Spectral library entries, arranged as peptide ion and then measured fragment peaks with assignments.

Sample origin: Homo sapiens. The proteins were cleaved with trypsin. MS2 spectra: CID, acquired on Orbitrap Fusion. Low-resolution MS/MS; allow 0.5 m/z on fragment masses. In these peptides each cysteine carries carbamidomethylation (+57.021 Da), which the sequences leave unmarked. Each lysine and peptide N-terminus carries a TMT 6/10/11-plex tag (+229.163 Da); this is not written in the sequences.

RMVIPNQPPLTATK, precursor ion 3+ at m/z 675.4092
(230.05 6.9%)
(365.31 5.8%) "b4 2+"
(376.20 12.7%) "y1"
(377.15 11.5%)
(469.88 8.2%) "y7-H2O 2+"
(475.38 12.4%)
(476.36 6.8%)
(477.36 16.0%) "y2"
(478.18 6.1%) "y2 iso1"
(478.86 100.0%) "y7 2+"
(520.65 15.2%)
(534.67 57.9%) "b7 2+"
(535.30 13.5%)
(548.35 12.9%) "y3"
(561.16 6.2%)
(562.30 94.0%)
(574.44 8.3%) "b8-H2O 2+"
(575.39 6.4%)
(583.32 19.2%) "b8 2+"
(596.35 6.4%)
(618.19 6.2%)
(631.64 8.3%)
(639.61 11.8%) "y10-H2O 2+"
(647.36 58.7%)
(648.35 19.3%)
(649.32 16.8%)
(651.80 6.0%)
(653.29 7.5%)
(654.37 9.4%)
(657.51 24.2%)
(658.40 12.1%)
(660.92 7.3%)
(664.03 16.0%)
(666.51 20.7%)
(667.36 9.2%)
(669.69 36.7%) "precursor-H2O 3+"
(670.73 9.0%)
(681.43 6.2%)
(688.54 19.8%) "b10 2+"
(696.04 14.2%) "y11-H2O 2+"
(729.60 25.9%) "b4"
(730.49 6.3%) "b4 iso1"
(738.94 6.7%) "b11 2+"
(746.42 7.1%)
(762.37 13.6%) "y5"
(763.28 6.6%) "y5 iso1"
(771.60 6.7%)
(774.47 6.4%) "b12 2+"
(792.82 7.5%)
(823.39 6.0%)
(827.22 6.9%)
(859.53 23.2%) "y6"
(860.54 6.3%) "y6 iso1"
(875.51 5.8%)
(934.35 6.1%)
(940.61 7.1%) "b6"
(956.58 30.5%) "y7"
(957.81 7.2%)
(973.65 7.4%)
(974.61 7.8%)
(1068.69 40.8%) "b7"
(1069.71 13.1%) "b7 iso1"
(1192.72 10.1%)
(1194.77 9.4%)
Chance of being right: 99%

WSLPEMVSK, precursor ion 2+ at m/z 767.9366
(376.08 24.4%) "y1"
(416.11 16.4%) "b1"
(463.23 10.5%) "y2"
(503.10 23.9%) "b2"
(562.45 14.2%) "y3"
(588.26 20.5%) "a3"
(598.34 12.7%) "b3-H2O"
(616.38 72.1%) "b3"
(638.62 9.7%)
(693.39 16.3%) "y4"
(704.24 9.1%)
(707.88 9.2%)
(743.61 20.3%)
(748.28 24.8%)
(750.06 14.3%)
(751.11 7.7%)
(752.06 7.6%)
(754.00 15.0%)
(755.79 19.9%)
(758.77 38.3%) "precursor-H2O 2+"
(760.05 10.3%)
(761.74 17.9%)
(774.51 8.1%)
(785.34 10.9%)
(788.99 9.5%)
(795.23 15.1%)
(807.37 15.6%)
(808.37 14.5%)
(812.69 20.7%)
(822.47 12.9%) "y5"
(824.98 19.9%)
(832.19 10.6%)
(836.29 15.2%)
(842.43 8.4%) "b5"
(846.06 18.4%)
(857.15 9.1%)
(859.99 17.7%)
(862.39 10.8%)
(865.82 10.1%)
(888.26 18.0%)
(905.80 10.0%)
(915.34 16.3%)
(916.04 14.8%)
(917.90 7.7%)
(919.51 100.0%) "y6"
(920.50 12.2%) "y6 iso1"
(923.37 17.0%)
(973.43 12.5%) "b6"
(985.83 10.4%)
(993.48 12.8%)
(1005.34 11.4%)
(1012.58 8.0%)
(1032.74 41.1%) "y7"
(1046.81 8.7%)
(1051.14 10.0%)
(1063.87 11.9%)
(1072.43 9.6%) "b7"
(1111.62 30.0%)
(1119.66 44.8%) "y8"
(1121.19 23.7%)
(1377.87 19.2%)
(1378.81 15.2%)
(1379.84 27.9%)
(1380.87 21.5%)
Chance of being right: 99%

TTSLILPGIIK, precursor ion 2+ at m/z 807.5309
(331.23 5.2%) "b1"
(376.25 23.3%) "y1"
(489.33 8.8%) "y2"
(519.22 6.9%) "b3"
(606.30 6.1%)
(614.34 5.1%) "b4-H2O"
(632.43 25.0%) "b4"
(633.33 5.8%) "b4 iso1"
(673.68 5.0%)
(744.26 7.7%)
(745.44 40.7%) "b5"
(755.45 5.9%)
(756.53 100.0%) "y5"
(763.31 8.2%)
(775.40 10.2%)
(777.46 9.0%)
(778.19 7.1%)
(780.30 6.5%)
(785.43 11.3%)
(786.65 6.8%)
(789.51 9.9%)
(790.93 6.9%)
(791.59 7.1%)
(793.80 12.0%)
(796.66 8.6%)
(798.51 22.6%) "precursor-H2O 2+"
(800.74 7.6%)
(810.13 9.5%)
(815.18 6.3%)
(818.87 5.9%)
(830.83 9.1%)
(840.82 17.5%)
(845.54 7.6%)
(846.29 6.4%)
(849.08 9.8%)
(854.19 7.0%)
(858.64 76.3%) "b6"
(859.61 6.6%) "b6 iso1"
(866.71 5.2%)
(869.64 32.8%) "y6"
(880.88 11.7%)
(883.21 7.4%)
(903.83 9.4%)
(928.80 5.1%)
(937.31 8.2%)
(937.91 8.7%)
(938.82 6.0%)
(939.85 11.5%)
(941.02 5.9%)
(952.65 10.5%)
(954.77 10.0%)
(957.76 6.8%)
(967.55 7.0%)
(982.71 18.6%) "y7"
(995.74 5.8%)
(1040.75 6.6%)
(1125.74 6.9%) "b9"
(1182.90 6.0%) "y9"
(1238.99 6.8%)
(1271.63 7.8%)
(1283.93 5.6%) "y10"
(1384.97 6.7%)
(1457.09 8.3%)
(1457.94 12.0%)
Chance of being right: 99%